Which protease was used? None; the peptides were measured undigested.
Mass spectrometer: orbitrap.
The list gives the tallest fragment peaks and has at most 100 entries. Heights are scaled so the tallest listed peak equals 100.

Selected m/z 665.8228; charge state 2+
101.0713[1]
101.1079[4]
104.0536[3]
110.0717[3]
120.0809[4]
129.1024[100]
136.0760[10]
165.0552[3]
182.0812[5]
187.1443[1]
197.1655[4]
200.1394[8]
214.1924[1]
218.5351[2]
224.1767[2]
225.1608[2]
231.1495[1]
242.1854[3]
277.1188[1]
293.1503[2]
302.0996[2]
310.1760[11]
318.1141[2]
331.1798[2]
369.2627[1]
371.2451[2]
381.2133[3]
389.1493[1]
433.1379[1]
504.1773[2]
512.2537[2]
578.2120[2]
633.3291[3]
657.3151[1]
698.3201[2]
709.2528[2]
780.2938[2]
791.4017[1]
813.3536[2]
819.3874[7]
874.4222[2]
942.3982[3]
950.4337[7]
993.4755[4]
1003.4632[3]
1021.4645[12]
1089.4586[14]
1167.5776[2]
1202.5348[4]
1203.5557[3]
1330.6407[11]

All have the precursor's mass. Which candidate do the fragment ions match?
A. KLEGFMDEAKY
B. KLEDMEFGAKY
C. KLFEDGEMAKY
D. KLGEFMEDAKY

(C)
Matched b and y fragment ions: 8 for A, 9 for B, 14 for C and 8 for D.

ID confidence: 99%
Annotated peaks:
101.1079 → a1+
104.0536 → imm M
120.0809 → imm F
136.0760 → imm Y
182.0812 → y1+
200.1394 → internal AK
214.1924 → a2+
224.1767 → b2-H2O+
225.1608 → b2-NH3+
242.1854 → b2+
277.1188 → internal FE
293.1503 → y2-NH3+
302.0996 → internal EDG
310.1760 → y2+
318.1141 → internal GEM
331.1798 → internal MAK
371.2451 → b3-H2O+
381.2133 → y3+
389.1493 → internal GEMA
433.1379 → internal DGEM
512.2537 → y4+
633.3291 → b5+
657.3151 → p-NH3++
698.3201 → y6+
813.3536 → y7+
819.3874 → b7+
942.3982 → y8+
950.4337 → b8+
993.4755 → a9+
1003.4632 → b9-H2O+
1021.4645 → b9+
1089.4586 → y9+
1202.5348 → y10+
1330.6407 → p+